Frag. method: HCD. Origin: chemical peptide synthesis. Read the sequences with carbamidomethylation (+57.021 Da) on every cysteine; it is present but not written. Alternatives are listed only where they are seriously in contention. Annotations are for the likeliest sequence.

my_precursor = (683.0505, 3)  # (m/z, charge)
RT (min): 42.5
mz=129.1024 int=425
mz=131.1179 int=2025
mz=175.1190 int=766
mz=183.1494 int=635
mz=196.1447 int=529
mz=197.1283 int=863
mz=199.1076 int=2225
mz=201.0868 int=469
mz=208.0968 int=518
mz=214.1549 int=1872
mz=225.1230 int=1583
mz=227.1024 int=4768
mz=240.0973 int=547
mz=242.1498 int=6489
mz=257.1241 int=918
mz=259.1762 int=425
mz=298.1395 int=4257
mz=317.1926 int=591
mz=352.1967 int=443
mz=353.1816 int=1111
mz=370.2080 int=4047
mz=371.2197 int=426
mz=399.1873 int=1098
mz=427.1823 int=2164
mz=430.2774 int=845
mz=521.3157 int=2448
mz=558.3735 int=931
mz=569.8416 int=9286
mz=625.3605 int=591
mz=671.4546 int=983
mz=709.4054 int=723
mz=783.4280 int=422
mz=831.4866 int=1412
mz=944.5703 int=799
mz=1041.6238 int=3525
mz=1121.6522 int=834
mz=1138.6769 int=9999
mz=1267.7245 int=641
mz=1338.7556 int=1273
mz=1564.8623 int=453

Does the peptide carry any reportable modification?
No, none to report.

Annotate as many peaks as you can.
{"y1": 175.1190, "y3": 317.1926, "y4": 430.2774, "y5": 558.3735, "y6": 671.4546, "y7": 831.4866, "y8": 944.5703, "y9": 1041.6238, "y9²⁺": 521.3157, "y10": 1138.6769, "y10²⁺": 569.8416, "y11": 1267.7245, "y12": 1338.7556, "y14": 1564.8623, "b2": 242.1498, "b3": 370.2080, "y10-NH3": 1121.6522, "y11-H2O²⁺": 625.3605, "b2-NH3": 225.1230, "b3-H2O": 352.1967, "b3-NH3": 353.1816, "a2": 214.1549, "internal PE-CO": 199.1076, "internal EA": 201.0868, "internal PE": 227.1024, "internal QQ": 257.1241, "internal PEA": 298.1395, "internal PEAE": 427.1823, "internal PPLCLK": 709.4054}

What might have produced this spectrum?
LQQLPEAEPPLCLKLAAR - 99%